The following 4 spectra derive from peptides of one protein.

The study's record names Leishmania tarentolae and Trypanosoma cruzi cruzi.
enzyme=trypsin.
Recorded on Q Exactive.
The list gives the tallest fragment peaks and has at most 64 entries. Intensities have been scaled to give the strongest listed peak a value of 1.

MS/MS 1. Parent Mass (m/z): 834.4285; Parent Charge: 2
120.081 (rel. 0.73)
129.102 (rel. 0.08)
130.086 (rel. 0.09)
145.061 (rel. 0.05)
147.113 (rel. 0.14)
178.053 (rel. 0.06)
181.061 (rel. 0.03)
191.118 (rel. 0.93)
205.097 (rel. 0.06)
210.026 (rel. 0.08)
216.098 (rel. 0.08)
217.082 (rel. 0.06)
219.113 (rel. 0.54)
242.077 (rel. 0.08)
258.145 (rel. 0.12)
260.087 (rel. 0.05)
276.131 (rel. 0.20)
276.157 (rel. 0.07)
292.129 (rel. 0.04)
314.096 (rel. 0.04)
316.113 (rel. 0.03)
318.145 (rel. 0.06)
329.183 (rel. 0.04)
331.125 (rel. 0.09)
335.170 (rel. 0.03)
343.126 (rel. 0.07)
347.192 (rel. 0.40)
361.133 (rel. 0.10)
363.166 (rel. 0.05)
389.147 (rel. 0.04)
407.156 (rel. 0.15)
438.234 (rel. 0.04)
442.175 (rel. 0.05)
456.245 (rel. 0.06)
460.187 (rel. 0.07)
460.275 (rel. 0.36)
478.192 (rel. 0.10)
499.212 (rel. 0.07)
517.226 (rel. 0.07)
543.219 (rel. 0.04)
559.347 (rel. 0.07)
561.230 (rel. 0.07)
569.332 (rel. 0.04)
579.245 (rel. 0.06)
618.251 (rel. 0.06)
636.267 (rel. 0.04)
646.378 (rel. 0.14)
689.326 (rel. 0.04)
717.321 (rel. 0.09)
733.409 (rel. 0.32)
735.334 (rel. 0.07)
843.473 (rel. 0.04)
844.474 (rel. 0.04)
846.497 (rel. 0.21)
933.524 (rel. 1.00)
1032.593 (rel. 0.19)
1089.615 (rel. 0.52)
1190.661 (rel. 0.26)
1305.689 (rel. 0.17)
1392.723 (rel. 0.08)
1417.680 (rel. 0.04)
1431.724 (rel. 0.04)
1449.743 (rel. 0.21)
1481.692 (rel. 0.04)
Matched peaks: 120.081: F immonium; 129.102: y1-H2O; 130.086: y1-NH3; 145.061: int. GS; 147.113: y1; 191.118: a2; 205.097: int. FG; 217.082: int. DT; 219.113: b2; 242.077: int. GSD-H2O; 258.145: y2-H2O; 260.087: int. GSD; 276.131: b3; 276.157: y2; 292.129: int. FGS; 329.183: y3-H2O; 335.170: a4; 347.192: y3; 361.133: int. GSDT; 363.166: b4; 407.156: int. FGSD; 460.187: b5-H2O; 460.275: y4; 478.192: b5; 559.347: y5; 561.230: b6-H2O; 579.245: b6; 618.251: b7-H2O; 636.267: b7; 646.378: y6; 717.321: b8-H2O; 733.409: y7; 735.334: b8; 846.497: y8; 933.524: y9; 1032.593: y10; 1089.615: y11; 1190.661: y12; 1305.689: y13; 1431.724: y15-H2O; 1449.743: y15
Ranking:
1. AFGSDTGVSLSSVIAEK (99%)

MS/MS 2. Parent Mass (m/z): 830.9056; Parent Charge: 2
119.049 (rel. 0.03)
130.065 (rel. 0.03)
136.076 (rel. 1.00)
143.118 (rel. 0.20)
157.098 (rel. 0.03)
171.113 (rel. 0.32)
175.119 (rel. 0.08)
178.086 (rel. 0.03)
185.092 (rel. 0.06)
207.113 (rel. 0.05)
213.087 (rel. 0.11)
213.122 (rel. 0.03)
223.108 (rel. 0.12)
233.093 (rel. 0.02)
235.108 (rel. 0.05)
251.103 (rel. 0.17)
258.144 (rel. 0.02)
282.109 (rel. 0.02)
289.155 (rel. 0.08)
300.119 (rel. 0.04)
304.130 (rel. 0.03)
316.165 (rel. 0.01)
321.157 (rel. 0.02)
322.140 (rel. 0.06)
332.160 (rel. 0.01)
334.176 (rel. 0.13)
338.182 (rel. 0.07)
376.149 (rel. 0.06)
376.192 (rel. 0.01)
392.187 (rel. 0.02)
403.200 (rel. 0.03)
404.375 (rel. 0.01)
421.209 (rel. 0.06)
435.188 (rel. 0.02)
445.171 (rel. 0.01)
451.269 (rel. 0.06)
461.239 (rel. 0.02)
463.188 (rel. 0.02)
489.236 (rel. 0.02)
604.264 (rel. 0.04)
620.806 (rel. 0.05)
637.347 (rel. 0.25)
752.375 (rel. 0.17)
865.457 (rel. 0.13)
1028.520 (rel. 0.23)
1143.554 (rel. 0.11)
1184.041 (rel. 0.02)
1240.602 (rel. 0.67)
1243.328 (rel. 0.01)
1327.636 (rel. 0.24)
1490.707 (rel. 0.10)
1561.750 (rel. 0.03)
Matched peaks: 136.076: Y immonium; 143.118: a2; 157.098: int. SP-CO; 171.113: b2; 175.119: y1; 185.092: int. SP; 207.113: int. AY-CO; 213.087: int. PD; 223.108: int. YS-CO; 233.093: int. YS-H2O; 235.108: int. AY; 251.103: int. YS; 282.109: int. SPD-H2O; 300.119: int. SPD; 304.130: int. AYS-H2O; 316.165: b3-H2O; 321.157: y2-NH3; 322.140: int. AYS; 334.176: b3; 338.182: y2; 376.149: int. PDY; 403.200: b4-H2O; 421.209: b4; 451.269: y3; 489.236: int. PDYL; 604.264: int. PDYLD; 620.806: y9++; 637.347: y4; 752.375: y5; 865.457: y6; 1028.520: y7; 1143.554: y8; 1240.602: y9; 1327.636: y10; 1490.707: y11; 1561.750: y12
Ranking:
1. VAYSPDYLDWLYR (99%)

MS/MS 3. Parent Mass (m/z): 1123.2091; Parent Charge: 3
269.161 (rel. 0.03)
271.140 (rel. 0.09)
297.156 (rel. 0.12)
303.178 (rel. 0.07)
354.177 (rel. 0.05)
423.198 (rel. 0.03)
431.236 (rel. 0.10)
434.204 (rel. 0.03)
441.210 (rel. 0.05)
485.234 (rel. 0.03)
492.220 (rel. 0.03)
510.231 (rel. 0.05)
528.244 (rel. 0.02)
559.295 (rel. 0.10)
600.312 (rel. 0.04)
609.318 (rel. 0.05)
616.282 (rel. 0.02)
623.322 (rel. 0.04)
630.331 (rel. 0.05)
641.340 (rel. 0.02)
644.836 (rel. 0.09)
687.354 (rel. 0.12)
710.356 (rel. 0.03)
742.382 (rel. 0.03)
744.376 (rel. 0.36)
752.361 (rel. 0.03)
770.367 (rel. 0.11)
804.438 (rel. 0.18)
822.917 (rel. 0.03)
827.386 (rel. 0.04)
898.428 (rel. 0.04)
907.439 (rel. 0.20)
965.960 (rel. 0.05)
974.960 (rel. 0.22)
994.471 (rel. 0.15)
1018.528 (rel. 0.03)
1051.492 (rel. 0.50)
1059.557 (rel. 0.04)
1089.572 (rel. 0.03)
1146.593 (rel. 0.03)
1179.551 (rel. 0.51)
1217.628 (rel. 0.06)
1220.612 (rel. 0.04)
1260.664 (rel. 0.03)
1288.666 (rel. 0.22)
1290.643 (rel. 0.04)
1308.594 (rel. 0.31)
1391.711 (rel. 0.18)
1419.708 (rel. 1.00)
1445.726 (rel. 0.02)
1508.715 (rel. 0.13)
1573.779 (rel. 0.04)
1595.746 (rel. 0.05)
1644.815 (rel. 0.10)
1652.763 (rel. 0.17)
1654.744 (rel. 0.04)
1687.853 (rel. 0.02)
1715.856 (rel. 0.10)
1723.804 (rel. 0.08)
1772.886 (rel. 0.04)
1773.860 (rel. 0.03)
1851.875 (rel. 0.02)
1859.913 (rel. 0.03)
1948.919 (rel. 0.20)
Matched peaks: 271.140: b3; 297.156: int. PGAA; 303.178: y2; 354.177: int. PGAAG; 431.236: y3; 434.204: b4; 441.210: int. PGAAGS; 485.234: int. PSASAA; 559.295: y4; 600.312: b12-H2O++; 609.318: b12++; 630.331: y5; 644.836: b13++; 687.354: y6; 710.356: b14++; 744.376: y7; 804.438: b7; 822.917: b17++; 907.439: y8; 965.960: y21-H2O++; 974.960: y21++; 994.471: y9; 1051.492: y10; 1059.557: b10; 1146.593: b11; 1179.551: y12; 1217.628: b12; 1260.664: a13; 1288.666: b13; 1308.594: y13; 1391.711: a14; 1419.708: b14; 1508.715: y15; 1573.779: b16; 1595.746: y16; 1644.815: b17; 1652.763: y17; 1687.853: a18; 1715.856: b18; 1723.804: y18; 1772.886: b19; 1851.875: y20; 1859.913: b20; 1948.919: y21
Ranking:
1. AQAYLTRPSASAAMPGAAGSSLEGAGSYGGAQQQR (99%)

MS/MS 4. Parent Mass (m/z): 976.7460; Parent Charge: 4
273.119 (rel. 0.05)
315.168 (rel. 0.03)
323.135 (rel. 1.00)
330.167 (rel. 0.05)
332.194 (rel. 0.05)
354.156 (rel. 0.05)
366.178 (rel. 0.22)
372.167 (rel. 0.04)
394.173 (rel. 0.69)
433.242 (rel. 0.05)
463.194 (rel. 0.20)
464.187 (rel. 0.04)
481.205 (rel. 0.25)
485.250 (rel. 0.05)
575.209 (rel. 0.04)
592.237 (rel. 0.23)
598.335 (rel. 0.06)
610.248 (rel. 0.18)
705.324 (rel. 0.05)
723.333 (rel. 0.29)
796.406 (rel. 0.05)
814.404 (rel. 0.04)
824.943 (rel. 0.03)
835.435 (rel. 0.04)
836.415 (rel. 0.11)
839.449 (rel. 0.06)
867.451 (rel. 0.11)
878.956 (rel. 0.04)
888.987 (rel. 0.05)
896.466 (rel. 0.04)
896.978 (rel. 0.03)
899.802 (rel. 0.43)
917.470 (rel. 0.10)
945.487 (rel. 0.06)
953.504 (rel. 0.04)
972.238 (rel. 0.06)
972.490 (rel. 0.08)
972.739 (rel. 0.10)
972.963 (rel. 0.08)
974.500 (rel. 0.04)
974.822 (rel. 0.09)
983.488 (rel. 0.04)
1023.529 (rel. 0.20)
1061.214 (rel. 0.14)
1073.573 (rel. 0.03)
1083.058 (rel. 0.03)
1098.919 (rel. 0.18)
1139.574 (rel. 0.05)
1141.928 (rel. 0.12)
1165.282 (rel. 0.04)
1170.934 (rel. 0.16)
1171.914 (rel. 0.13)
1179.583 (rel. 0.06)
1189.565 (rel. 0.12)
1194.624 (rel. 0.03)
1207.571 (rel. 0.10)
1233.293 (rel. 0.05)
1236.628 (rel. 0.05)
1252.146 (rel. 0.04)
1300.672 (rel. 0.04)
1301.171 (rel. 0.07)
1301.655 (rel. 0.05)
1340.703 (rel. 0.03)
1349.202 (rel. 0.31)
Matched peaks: 273.119: int. NAS; 315.168: y3-NH3; 323.135: b3; 330.167: int. SEL; 332.194: y3; 354.156: int. FSH-H2O; 366.178: a4; 372.167: int. FSH; 394.173: b4; 433.242: y4; 463.194: b5-H2O; 481.205: b5; 485.250: int. LFSH; 592.237: b6-H2O; 610.248: b6; 705.324: b7-H2O; 723.333: b7; 836.415: b8; 839.449: y16++; 867.451: y24+++; 888.987: y17++; 899.802: y25+++; 917.470: y10; 945.487: y26+++; 953.504: y18++; 972.238: p-H2O++++; 972.490: p-NH3++++; 972.739: p-NH3++++ isotope; 974.500: y27+++; 983.488: b9; 1023.529: y28+++; 1061.214: y29+++; 1073.573: y11; 1098.919: y30+++; 1139.574: y21++; 1141.928: y31+++; 1170.934: y32+++; 1179.583: a11; 1189.565: b11-H2O; 1194.624: y33+++; 1207.571: b11; 1236.628: y12; 1252.146: y23++; 1300.672: y24++; 1301.171: y24++ isotope; 1349.202: y25++
Ranking:
1. [Gln->pyro-Glu]-QPNASELLFSHPPPKDEQEVLQSLYRPGSATATQGK (99%)

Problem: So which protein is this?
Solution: Mitochondrial RNA binding complex 1 subunit (LtaPh_3327400, A0A640KWS6, Leishmania tarentolae).

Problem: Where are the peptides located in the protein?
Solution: VAYSPDYLDWLYR (176-188), QPNASELLFSHPPPKDEQEVLQSLYRPGSATATQGK (415-450), AQAYLTRPSASAAMPGAAGSSLEGAGSYGGAQQQR (522-556), AFGSDTGVSLSSVIAEK (563-579).

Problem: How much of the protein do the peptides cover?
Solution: In residues: 101 of 845, or 12%.